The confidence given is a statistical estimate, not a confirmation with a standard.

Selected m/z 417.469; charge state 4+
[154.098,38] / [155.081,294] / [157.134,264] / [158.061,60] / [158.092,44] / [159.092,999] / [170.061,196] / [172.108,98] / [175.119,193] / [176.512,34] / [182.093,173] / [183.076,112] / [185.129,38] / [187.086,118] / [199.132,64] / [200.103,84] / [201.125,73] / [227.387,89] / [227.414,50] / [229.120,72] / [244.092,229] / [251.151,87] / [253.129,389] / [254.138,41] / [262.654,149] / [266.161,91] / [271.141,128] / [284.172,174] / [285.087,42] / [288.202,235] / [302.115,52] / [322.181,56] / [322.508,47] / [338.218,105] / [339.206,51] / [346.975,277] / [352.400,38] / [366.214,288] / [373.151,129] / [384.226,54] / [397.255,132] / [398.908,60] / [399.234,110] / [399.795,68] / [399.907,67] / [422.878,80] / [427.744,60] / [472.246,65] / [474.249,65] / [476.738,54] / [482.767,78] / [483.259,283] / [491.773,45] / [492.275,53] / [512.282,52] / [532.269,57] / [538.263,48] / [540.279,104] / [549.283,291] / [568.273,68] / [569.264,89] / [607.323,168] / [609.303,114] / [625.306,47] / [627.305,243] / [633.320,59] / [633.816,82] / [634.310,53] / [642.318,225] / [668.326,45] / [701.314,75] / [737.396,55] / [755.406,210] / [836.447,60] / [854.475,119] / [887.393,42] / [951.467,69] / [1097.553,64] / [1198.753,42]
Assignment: QAALWDQVKDDLHK [99%]
PTMs: none | Elemental formula: C74H115N21O23 | Bond coverage: 11 of 13 | Precursor neutral mass: 1665.847 Da | Order not shown by the fragments: Q1-A2, H13-K14
Matched peaks:
  157.134 internal AL-CO
  159.092 W immonium
  172.108 a2
  182.093 b2-H2O
  183.076 b2-NH3
  185.129 internal AL
  199.132 y3²⁺
  200.103 b2
  201.125 internal DL-CO
  229.120 internal DL
  244.092 internal DQ
  251.151 internal LH
  253.129 b3-H2O
  266.161 y2-H2O
  271.141 b3
  284.172 y2
  302.115 internal WD
  366.214 b4-H2O
  384.226 b4
  397.255 y3
  427.744 y7²⁺
  482.767 y8-H2O²⁺
  483.259 y8-NH3²⁺
  491.773 y8²⁺
  492.275 y8²⁺ isotope
  512.282 y4
  540.279 y9-H2O²⁺
  549.283 y9²⁺
  609.303 y5-H2O
  627.305 y5
  633.320 y10-H2O²⁺
  633.816 y10-NH3²⁺
  642.318 y10²⁺
  737.396 y6-H2O
  755.406 y6
  854.475 y7
  1097.553 y9

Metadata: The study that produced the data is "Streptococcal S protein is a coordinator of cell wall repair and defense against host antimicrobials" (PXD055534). Organism of origin: Streptococcus pneumoniae D39. Conditions of this sample: strain: D39; material: cell lysate; medium: C+Y medium; time: exponential phase (OD600 0.2); extract: GFP-Trap pull-down. For digestion, trypsin was used. The experiment used Orbitrap Exploris 480 as its mass spectrometer.